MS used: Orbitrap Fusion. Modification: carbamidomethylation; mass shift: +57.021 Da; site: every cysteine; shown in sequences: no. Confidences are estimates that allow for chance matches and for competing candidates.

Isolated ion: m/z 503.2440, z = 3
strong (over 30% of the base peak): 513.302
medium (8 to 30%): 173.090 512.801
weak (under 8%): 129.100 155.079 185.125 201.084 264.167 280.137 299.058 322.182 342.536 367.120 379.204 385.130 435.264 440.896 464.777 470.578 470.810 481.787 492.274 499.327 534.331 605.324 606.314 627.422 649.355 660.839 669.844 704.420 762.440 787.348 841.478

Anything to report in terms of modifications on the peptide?
Yes. Reportable: phosphorylation on S3, a heavy SILAC label on R6 and a heavy SILAC label on R12.

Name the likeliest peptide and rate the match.
AES[Phospho]DPR[Label:13C(6)15N(4)]LDVLHR[Label:13C(6)15N(4)]
Certainty: 99%
Other possibilities: none in contention

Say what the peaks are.
- 173.090: a2
- 185.125: y1
- 201.084: b2
- 264.167: internal PR[Label:13C(6)15N(4)]
- 322.182: y2
- 385.130: b4-H3PO4
- 435.264: y3
- 464.777: y7 2+
- 470.578: precursor-H3PO4 3+
- 492.274: internal DPR[Label:13C(6)15N(4)]L
- 513.302: y8 2+
- 534.331: y4
- 605.324: y10-H3PO4 2+
- 649.355: y5
- 669.844: y11-H3PO4 2+
- 704.420: internal PR[Label:13C(6)15N(4)]LDVL
- 762.440: y6

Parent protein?
Centrosome-associated protein 350 (CEP350, Q5VT06), residues 471 to 482.

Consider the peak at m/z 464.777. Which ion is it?
m/z 464.777 = y7 2+; the last 7 residues (RLDVLHR), charge 2+.

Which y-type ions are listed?
y1, y2, y3, y4, y5, y6, y7 and y8.